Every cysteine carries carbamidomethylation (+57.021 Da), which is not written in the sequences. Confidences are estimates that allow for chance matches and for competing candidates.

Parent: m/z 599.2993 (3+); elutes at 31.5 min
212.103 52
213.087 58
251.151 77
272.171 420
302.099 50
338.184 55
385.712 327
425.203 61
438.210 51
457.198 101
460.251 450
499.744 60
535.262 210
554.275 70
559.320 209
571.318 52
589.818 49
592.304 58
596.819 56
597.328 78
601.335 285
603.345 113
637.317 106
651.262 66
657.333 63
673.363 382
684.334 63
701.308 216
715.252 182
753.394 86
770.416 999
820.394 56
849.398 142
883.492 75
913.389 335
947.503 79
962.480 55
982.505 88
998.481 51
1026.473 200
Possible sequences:
#1 VVAHM(+15.99)M(+15.99)PDLPNVGVER - 0.90
Formula: C76H126N22O24S2
Calculated monoisotopic mass: 1794.8757 Da
Precursor error: +0.2 ppm
Cleavages seen: 7 of 15
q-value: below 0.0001
Observed mass: 1794.876 Da
Residues the ladder does not order: V1-M5, P7-D8, G13-R16
Annotation: 770.416: y7, 460.251: y4, 673.363: y6, 913.389: b8, 385.712: y7(2+), 701.308: b6, 559.320: y5, 1026.473: b9, 637.317: b6-CH4SO, 457.198: b8(2+), 753.394: y7-NH3, 883.492: y8, 554.275: b5, 213.087: internal PD, 962.480: b9-CH4SO, 212.103: internal PN, 998.481: a9

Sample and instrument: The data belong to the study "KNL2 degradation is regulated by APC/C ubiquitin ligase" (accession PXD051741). Source organism: Arabidopsis thaliana. Recorded for this sample: extract: IgG bead affinity purification, in-gel tryptic digest. Protease used: trypsin. The peptides were measured on maXis.